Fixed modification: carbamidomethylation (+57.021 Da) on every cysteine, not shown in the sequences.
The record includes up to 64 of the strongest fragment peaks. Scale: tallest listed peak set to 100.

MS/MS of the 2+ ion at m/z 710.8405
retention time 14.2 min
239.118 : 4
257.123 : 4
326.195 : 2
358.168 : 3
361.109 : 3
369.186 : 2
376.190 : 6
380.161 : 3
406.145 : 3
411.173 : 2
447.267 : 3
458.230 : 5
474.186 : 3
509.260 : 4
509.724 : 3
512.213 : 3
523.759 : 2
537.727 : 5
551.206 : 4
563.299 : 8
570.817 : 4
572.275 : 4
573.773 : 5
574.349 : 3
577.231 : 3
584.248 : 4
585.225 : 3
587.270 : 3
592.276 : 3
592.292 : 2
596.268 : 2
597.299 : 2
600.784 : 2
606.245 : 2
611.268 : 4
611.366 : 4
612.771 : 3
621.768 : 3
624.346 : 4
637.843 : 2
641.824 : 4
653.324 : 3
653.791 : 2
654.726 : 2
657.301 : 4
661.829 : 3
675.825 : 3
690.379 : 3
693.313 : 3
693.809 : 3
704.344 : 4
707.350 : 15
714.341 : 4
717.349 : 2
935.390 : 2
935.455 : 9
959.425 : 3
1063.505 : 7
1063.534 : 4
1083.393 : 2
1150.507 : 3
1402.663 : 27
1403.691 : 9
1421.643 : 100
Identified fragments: [(707.350, "y5"), (935.455, "y7"), (1063.505, "y9"), (376.190, "y3"), (573.773, "y10-18(2+)"), (714.341, "b8"), (257.123, "b3"), (239.118, "b3-18"), (358.168, "b4"), (577.231, "y4-17")]
Candidate: NAATGADILW[+31.9898]NSR
Confidence in the match: 0.35
Also possible: NAATGADLLW[+31.9898]NSR (0.05)

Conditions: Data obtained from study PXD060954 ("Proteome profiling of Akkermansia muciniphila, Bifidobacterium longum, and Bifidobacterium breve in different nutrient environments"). The sample was obtained from Akkermansia muciniphila ATCC BAA-835. The sample: strain: ATCC BAA-835; treatment: monoculture; medium: BHI base medium; material: cell pellet; time: 24 h. The enzyme used for digestion was trypsin. Recorded on timsTOF Pro.